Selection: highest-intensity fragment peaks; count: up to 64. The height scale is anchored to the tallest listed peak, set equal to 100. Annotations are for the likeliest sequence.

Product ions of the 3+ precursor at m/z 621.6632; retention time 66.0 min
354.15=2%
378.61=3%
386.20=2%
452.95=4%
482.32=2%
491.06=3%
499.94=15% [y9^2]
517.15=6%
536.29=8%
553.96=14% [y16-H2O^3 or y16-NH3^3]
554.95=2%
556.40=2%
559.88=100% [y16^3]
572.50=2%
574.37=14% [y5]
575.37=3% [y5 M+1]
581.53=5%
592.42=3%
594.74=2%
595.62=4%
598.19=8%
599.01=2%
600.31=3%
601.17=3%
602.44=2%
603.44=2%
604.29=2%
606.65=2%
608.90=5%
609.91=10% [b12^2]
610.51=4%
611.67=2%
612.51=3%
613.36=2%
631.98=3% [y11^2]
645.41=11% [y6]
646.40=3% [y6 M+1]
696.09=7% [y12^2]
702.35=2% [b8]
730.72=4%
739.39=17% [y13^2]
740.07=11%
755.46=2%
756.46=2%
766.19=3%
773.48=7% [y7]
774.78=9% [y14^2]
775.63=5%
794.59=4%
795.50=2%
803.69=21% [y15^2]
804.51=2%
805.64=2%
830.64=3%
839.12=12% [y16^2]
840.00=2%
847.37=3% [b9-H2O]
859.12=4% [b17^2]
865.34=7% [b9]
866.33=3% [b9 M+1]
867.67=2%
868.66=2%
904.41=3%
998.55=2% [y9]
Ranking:
  ADAGASKTYPQQAGTIRK [99%]
Intensity explained: 66%
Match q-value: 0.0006
Neutral mass: 1861.968 Da
Order not shown by the fragments: A1-D2, P10-Q11, G14-R17

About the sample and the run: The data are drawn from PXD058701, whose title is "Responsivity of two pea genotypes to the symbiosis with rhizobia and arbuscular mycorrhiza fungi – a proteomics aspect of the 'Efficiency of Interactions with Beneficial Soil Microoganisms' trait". Organism of origin: Lathyrus oleraceus. The study compares root proteome responses of a highly symbiotically responsive pea genotype (k-8274) and a low-responsive genotype (k-3358) grown in non-sterile soil. Plants were left uninoculated, given mineral nitrogen, inoculated with rhizobia, or co-inoculated with rhizobia and arbuscular mycorrhizal fungi, and roots were harvested after four weeks. This deposit holds only a subset of runs (control and rhizobia plus AMF). Recorded for this sample: strain: k-3358 (low responsive); material: root; treatment: Rhizobium leguminosarum bv. viciae RCAM 1026 + arbuscular mycorrhizal fungi; time: 4 weeks growth; medium: non-sterile soil. The proteins were cleaved with trypsin. MS2 spectra: CID, acquired on LTQ Orbitrap. Fragments were measured at unit resolution, so match them within 0.5 m/z.